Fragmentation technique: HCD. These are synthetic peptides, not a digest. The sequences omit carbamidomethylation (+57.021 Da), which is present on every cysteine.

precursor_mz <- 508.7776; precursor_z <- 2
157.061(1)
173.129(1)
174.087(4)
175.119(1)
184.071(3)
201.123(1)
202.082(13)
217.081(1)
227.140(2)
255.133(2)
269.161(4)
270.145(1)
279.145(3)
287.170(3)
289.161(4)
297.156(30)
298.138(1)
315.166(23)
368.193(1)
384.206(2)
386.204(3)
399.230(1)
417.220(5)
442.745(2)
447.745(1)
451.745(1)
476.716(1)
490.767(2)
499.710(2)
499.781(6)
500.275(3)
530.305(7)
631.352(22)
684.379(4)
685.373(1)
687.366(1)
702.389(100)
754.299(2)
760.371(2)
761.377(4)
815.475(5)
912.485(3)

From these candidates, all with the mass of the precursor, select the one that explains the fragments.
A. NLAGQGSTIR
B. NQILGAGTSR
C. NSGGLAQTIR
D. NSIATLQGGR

Choose D, NSIATLQGGR. The b and y ion matches total 1 for A, 1 for B, 3 for C and 10 for D.

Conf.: very strong, 99%
What each peak is: 702.389 = y7 | 297.156 = b3-H2O | 315.166 = b3 | 631.352 = y6 | 202.082 = b2 | 530.305 = y5 | 417.220 = y4 | 815.475 = y8 | 289.161 = y3 | 684.379 = y7-H2O | 174.087 = a2 | 386.204 = b4 | 184.071 = b2-H2O | 287.170 = a3 | 175.119 = y1 | 368.193 = b4-H2O | 201.123 = int. SI | 298.138 = b3-NH3 | 173.129 = int. SI-CO